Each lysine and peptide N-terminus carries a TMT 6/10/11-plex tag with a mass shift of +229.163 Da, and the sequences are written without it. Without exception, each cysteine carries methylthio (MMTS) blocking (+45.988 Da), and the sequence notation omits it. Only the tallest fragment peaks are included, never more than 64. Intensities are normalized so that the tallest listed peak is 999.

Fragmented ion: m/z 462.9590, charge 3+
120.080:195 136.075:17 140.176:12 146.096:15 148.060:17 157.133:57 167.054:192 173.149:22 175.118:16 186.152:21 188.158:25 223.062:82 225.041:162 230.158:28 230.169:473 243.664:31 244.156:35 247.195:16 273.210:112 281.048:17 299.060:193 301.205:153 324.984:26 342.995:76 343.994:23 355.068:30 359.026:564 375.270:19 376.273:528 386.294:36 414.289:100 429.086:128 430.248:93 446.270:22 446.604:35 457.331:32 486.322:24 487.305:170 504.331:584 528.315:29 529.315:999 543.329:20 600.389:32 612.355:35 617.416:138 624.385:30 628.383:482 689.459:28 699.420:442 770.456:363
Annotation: y1 +K at 376.273 | y2 +Q at 504.331 | y3 +L at 617.416 | b1 +A at 301.205 | b2 +L at 414.289 | b3 +D at 529.315 | b4 +V at 628.383 | b5 +A at 699.420 | b6 +A at 770.456 | y2-H2O at 486.322 | y2-NH3 at 487.305 | y2-NH3++ at 244.156 | y3-NH3 at 600.389 | a1 at 273.210 | a2 at 386.294 | intact tag at 230.169
Peptide matches:
  ALDVAALQK - 99%
Mods: only the fixed ones; Calculated mass: 1385.8648 Da; Share of listed intensity explained: 67%; Backbone bonds with an ion: 8 of 8; Order not fixed by the main ion series: none

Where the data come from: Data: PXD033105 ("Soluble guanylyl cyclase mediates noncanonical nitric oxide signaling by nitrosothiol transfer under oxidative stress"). Species in the dataset: Mus musculus and Rattus norvegicus. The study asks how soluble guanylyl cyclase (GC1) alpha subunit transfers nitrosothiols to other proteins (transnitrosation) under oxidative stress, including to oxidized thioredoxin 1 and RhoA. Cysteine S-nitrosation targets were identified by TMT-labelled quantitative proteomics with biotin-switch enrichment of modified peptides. Protein cleavage by trypsin. The peptides were measured on Q Exactive HF.